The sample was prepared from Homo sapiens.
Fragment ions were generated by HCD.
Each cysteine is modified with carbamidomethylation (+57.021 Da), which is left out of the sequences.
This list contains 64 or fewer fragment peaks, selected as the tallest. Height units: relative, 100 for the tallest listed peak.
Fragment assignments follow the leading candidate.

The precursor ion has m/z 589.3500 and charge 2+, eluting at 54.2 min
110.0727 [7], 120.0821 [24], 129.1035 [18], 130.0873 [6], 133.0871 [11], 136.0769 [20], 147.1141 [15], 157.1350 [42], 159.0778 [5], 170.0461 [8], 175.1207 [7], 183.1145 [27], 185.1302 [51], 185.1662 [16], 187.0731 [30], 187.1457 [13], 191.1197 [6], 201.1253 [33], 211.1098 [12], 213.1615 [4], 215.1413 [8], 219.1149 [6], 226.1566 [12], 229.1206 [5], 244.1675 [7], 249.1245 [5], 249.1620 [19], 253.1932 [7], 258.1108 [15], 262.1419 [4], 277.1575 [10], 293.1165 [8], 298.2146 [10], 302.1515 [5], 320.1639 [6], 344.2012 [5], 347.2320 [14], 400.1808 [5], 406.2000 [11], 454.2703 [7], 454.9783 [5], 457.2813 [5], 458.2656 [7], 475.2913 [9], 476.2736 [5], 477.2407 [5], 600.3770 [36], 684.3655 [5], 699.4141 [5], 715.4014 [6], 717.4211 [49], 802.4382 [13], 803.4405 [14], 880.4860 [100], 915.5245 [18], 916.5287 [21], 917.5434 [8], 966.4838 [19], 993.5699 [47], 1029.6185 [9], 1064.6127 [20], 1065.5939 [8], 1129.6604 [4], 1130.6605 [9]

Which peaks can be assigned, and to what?
y1-18	129.1035
y1-17	130.0873
Y immonium	136.0769
y1	147.1141
a2	157.1350
int(SL-18)	183.1145
b2	185.1302
int(SL)	201.1253
int(IY-28)	249.1620
int(IY)	277.1575
int(YE)	293.1165
b3	298.2146
y3	347.2320
int(IYE)	406.2000
y4-18	457.2813
y4-17	458.2656
y4	475.2913
int(AIYE)	477.2407
y6-18	699.4141
y6	717.4211
y7	880.4860
y8	993.5699
y9	1064.6127

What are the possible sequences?
LAIYELQSLK
P(correct): 0.99